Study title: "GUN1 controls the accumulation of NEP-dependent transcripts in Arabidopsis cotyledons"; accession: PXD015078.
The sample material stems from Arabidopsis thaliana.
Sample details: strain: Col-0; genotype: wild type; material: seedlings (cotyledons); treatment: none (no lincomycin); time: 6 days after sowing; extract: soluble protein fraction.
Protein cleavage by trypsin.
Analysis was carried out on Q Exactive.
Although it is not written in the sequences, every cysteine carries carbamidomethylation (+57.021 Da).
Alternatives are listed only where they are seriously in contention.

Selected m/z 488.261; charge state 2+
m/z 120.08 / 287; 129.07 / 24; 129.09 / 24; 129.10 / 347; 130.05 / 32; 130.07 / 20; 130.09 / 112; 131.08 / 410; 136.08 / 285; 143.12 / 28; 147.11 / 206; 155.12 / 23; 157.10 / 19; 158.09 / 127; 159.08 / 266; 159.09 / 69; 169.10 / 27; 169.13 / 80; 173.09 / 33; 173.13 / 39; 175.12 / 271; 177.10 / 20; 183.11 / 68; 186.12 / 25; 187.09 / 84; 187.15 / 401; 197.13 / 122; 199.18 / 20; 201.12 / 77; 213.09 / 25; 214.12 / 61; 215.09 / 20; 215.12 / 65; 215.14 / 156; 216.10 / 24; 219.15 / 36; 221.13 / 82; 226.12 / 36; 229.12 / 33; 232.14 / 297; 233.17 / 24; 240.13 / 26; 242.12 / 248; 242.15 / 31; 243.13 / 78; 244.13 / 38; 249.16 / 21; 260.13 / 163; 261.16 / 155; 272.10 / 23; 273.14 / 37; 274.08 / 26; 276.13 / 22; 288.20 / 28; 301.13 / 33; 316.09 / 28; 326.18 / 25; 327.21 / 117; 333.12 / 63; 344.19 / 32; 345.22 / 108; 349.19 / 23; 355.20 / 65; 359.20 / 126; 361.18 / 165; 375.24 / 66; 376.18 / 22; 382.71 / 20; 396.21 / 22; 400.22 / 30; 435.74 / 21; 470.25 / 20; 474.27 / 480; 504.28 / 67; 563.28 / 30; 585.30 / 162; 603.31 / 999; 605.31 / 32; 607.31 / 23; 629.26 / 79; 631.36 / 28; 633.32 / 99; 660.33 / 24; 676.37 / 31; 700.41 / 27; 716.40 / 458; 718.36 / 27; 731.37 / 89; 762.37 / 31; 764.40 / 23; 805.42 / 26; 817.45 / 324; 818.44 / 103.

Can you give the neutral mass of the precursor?
Neutral mass: 974.507 Da; formula: (m/z − 1.00728) × 2.

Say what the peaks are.
- 175.12: y1
- 232.14: y2
- 361.18: y3
- 474.27: y4
- 603.31: y5
- 716.40: y6
- 817.45: y7
- 159.08: b2
- 260.13: b3
- 158.09: y1-NH3
- 215.12: y2-NH3
- 585.30: y5-H2O
- 400.22: y7-H2O++
- 435.74: y8-H2O++
- 242.12: b3-H2O
- 355.20: b4-H2O
- 131.08: a2
- 173.09: internal AT
- 187.15: internal TL-CO
- 197.13: internal TL-H2O
- 215.14: internal TL
- 243.13: internal LE

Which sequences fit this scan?
* SATLEIEGR, secure

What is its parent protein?
Peptide chain release factor PrfB1, chloroplastic (PRFB1, Q9LVY0), residues 257 to 265; it is shared, with other genes numbering 4.